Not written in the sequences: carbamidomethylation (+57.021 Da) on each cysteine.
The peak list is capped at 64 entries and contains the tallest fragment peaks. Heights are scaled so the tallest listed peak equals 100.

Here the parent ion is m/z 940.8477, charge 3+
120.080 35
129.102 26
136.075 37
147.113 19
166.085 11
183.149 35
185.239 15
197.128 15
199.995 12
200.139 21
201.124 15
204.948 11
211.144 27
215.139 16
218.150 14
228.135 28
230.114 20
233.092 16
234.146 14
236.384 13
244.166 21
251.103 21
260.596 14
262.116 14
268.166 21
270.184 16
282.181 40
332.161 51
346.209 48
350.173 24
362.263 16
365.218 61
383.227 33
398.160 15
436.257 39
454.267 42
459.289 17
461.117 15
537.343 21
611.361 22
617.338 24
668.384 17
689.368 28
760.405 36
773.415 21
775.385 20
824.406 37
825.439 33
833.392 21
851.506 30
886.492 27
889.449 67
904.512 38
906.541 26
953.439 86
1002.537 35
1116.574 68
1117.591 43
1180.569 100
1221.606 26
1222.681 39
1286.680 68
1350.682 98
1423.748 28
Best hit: YSVLTAVGLLPIATAGINIEAM(+15.99)M(+15.99)IGAAK (very likely)
Molecular formula: C126H214N30O38S2; Monoisotopic mass: 2819.5177 Da; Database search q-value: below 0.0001; Source protein: Glucose-6-phosphate isomerase (pgi, P64194); Precursor neutral mass: 2819.521 Da; Stretches of unproven order: Y1-S2, L4-L9, L10-A15, G16-I17, N18-I19, A21-M23, G25-A26
Fragment ions: y1 at 147.113; y2 at 218.150; y4 at 346.209; y5 at 459.289; y8 at 824.406; y9 at 953.439; y11 at 1180.569; y13 at 1350.682; b2 at 251.103; b3 at 350.173; b9 at 904.512; y1-18 at 129.102; y2-18 at 200.139; y2-17 at 201.124; y7-64 at 689.368; y8-64 at 760.405; y9-64 at 889.449; y10-64 at 1002.537; y11-64 at 1116.574; y13-64 at 1286.680; b2-18 at 233.092; b3-18 at 332.161; b6-18 at 617.338; b8-18 at 773.415; b9-18 at 886.492; int. AVG at 228.135; int. TAG at 230.114; int. VGL at 270.184; int. PIA at 282.181; int. PIAT at 383.227; int. PIATA at 454.267; imm(Y) at 136.075

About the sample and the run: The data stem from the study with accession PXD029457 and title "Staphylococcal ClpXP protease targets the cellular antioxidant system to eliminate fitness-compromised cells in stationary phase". In terms of species, the sample is from Staphylococcus aureus. The proteins underwent trypsin digestion. The instrument in this experiment was Orbitrap Fusion Lumos.